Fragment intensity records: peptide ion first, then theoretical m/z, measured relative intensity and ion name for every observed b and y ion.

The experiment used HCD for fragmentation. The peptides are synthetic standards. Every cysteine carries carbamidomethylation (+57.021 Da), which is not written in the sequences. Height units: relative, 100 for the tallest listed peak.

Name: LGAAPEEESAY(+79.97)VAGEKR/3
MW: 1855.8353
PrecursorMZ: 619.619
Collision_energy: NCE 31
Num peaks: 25
171.113 23 b2
175.119 5 y1
242.150 39 b3
280.661 1 y5^2
303.214 8 y2
313.187 8 b4
432.257 1 y3
451.710 2 y7^2
487.229 2 y8^2
489.278 10 y4
530.745 4 y9^2
560.315 12 y5
595.266 2 y10^2
659.383 8 y6
659.787 7 y11^2
772.835 100 y13^2
808.354 15 y14^2
843.872 5 y15^2
872.383 12 y16^2
902.413 8 y7
973.450 6 y8
1060.482 12 y9
1189.525 4 y10
1318.568 4 y11
1447.610 1 y12

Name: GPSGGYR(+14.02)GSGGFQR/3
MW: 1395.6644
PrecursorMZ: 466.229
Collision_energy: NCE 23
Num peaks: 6
155.081 12 b2
242.114 3 b3
521.265 3 y9^2
549.776 9 y10^2
578.286 36 y11^2
621.802 100 y12^2

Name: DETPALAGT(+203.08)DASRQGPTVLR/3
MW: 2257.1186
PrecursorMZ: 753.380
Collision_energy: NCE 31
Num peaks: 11
175.119 3 y1
245.077 39 b2
346.124 12 b3
514.214 2 b5
542.815 18 y10^2
780.902 32 y13^2
816.421 46 y14^2
872.963 20 y15^2
908.482 16 y16^2
957.008 100 y17^2
1007.532 11 y18^2